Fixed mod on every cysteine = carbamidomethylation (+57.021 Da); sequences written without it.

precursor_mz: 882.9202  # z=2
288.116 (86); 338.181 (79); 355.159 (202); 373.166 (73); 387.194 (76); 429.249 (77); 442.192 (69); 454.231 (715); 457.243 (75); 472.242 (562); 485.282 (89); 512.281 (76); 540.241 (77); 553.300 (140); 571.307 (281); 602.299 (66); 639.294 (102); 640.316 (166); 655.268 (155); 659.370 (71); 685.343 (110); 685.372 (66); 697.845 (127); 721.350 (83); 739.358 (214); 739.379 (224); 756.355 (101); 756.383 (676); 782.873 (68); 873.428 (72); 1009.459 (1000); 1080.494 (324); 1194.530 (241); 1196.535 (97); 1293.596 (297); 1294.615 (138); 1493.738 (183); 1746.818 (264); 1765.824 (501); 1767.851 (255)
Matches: {"N(+0.98)GVTVVNAPGTVDSDYR": 0.98}
PTMs: deamidation on N1
Molecular formula: C74H117N21O29
Calculated monoisotopic mass: 1763.8326 Da
Precursor error: -3.8 ppm
Bond coverage: 9 of 16
Protein: Deoxyuridine 5'-triphosphate nucleotidohydrolase (dut, B8GVZ0)
Protein positions: 82-98
Species: Caulobacter vibrioides
Labelled peaks:
288.116 (86) none; 338.181 (79) y2; 355.159 (202) b4-H2O; 373.166 (73) b4; 387.194 (76) none; 429.249 (77) none; 442.192 (69) none; 454.231 (715) b5-H2O; 457.243 (75) none; 472.242 (562) b5; 485.282 (89) none; 512.281 (76) none; 540.241 (77) y4; 553.300 (140) b6-H2O; 571.307 (281) b6; 602.299 (66) none; 639.294 (102) none; 640.316 (166) none; 655.268 (155) y5; 659.370 (71) none; 685.343 (110) b7; 685.372 (66) none; 697.845 (127) none; 721.350 (83) none; 739.358 (214) b8-NH3; 739.379 (224) none; 756.355 (101) none; 756.383 (676) b8; 782.873 (68) none; 873.428 (72) none; 1009.459 (1000) y9; 1080.494 (324) y10; 1194.530 (241) y11; 1196.535 (97) none; 1293.596 (297) y12; 1294.615 (138) b14-H2O; 1493.738 (183) y14; 1746.818 (264) none; 1765.824 (501) none; 1767.851 (255) none

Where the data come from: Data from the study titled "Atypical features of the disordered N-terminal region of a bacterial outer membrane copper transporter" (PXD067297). The sample derives from Caulobacter vibrioides NA1000. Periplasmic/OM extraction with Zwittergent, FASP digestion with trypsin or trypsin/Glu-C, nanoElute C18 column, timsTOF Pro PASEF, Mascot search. Experimental condition: strain: NA1000; medium: PYE. Peptides were generated by digestion with trypsin. Which instrument? timsTOF Pro.